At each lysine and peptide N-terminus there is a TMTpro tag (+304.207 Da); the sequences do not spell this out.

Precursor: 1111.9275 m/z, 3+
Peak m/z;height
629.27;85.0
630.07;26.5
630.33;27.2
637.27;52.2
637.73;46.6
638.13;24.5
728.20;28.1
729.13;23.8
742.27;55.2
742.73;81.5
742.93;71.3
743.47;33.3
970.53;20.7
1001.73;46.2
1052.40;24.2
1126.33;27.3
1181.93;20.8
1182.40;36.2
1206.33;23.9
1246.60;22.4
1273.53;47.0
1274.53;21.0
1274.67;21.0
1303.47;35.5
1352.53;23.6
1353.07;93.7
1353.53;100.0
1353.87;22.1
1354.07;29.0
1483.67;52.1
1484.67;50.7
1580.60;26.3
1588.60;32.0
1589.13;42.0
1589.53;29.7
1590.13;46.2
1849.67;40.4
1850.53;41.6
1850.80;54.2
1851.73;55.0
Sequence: EKPYFPIPEEYTFIQNVPLEDR picked at isotope +1
Conf.: long shot
Other candidates: EKPYFPIPEEYTFIQN[Deamidated]VPLEDR - long shot
Fragment assignments (best match):
629.27,y5
637.27,b5^2
728.20,y6
742.73,b7^2
1001.73,b11^2
1052.40,b12^2
1182.40,b14^2
1246.60,b15^2
1273.53,b5
1274.53,b5 M+1
1303.47,b16^2
1353.07,b17^2
1483.67,b7
1484.67,b7 M+1
1849.67,y15
1850.53,y15 M+1

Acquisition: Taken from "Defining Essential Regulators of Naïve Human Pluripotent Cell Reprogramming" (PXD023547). Organism of origin: Homo sapiens. Recorded for this sample: material: pluripotent stem cell chromatin; extract: anti-PCGF3+5 chromatin immunoprecipitation (RIME). Proteins were cut into peptides with trypsin. Spectra from Orbitrap Fusion Lumos, fragmentation method CID. Fragment m/z values are accurate only to about 0.5.